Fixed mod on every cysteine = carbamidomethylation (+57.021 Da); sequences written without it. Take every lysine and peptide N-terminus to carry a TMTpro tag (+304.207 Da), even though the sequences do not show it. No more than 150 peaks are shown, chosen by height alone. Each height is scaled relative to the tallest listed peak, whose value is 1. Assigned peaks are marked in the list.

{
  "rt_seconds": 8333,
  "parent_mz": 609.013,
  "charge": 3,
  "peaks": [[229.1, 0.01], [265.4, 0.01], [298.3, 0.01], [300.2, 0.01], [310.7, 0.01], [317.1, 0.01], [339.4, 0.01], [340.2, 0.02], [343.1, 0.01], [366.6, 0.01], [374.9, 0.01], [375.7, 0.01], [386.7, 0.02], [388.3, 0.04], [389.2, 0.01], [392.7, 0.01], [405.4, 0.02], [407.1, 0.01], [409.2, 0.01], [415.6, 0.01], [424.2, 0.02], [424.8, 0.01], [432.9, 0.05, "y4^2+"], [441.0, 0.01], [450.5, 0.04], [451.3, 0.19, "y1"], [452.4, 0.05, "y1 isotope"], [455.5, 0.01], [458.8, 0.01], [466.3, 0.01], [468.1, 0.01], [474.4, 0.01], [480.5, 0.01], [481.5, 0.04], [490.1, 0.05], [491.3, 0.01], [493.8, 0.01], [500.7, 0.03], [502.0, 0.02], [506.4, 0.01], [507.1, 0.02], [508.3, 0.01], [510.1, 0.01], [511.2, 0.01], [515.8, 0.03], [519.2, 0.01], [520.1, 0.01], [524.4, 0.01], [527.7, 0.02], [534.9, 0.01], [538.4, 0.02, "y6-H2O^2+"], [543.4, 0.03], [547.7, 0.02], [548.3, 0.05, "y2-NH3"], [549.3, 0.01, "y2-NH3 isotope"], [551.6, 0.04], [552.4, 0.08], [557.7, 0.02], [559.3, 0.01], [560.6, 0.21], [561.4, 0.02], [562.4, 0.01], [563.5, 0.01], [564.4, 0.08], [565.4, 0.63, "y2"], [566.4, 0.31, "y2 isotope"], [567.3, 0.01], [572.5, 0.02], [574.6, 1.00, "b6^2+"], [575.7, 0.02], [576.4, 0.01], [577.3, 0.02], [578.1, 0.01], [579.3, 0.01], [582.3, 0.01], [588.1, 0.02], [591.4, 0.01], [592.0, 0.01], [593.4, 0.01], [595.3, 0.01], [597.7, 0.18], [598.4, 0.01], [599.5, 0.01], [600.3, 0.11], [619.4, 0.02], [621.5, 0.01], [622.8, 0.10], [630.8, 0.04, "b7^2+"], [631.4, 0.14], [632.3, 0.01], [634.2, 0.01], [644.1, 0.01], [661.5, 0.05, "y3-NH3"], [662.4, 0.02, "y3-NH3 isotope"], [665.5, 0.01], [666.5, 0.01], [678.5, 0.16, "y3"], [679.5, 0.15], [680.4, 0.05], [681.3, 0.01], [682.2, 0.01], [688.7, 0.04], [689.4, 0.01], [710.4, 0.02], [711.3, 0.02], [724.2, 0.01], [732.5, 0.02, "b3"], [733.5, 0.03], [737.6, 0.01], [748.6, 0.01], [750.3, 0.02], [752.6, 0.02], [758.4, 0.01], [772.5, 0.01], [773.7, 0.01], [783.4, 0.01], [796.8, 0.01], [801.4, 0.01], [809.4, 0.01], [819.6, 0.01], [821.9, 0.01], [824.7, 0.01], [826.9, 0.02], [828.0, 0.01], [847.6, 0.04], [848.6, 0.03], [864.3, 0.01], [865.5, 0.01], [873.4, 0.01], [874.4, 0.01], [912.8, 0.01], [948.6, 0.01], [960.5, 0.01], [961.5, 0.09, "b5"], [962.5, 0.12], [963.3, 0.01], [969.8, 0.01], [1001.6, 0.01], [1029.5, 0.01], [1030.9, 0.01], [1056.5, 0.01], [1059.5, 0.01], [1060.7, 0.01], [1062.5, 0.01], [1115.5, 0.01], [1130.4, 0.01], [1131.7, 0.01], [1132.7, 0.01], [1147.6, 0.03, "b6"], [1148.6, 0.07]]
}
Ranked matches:
1. WQLDNWLNK (near certain, 99%)
Bond coverage: 5 of 8 | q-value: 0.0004 | Source protein: AF4/FMR2 family member 4 (AFF4, Q9UHB7) | Position in protein: 472-480 | Measured neutral mass: 1824.017 Da | Order not fixed by the main ion series: W1-L3, D4-N5

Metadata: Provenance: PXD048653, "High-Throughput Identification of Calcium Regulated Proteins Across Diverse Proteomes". The sample material stems from Homo sapiens. Digestion: trypsin. How were the spectra acquired? On Orbitrap Eclipse, using CID. Low-resolution MS/MS; allow 0.5 m/z on fragment masses.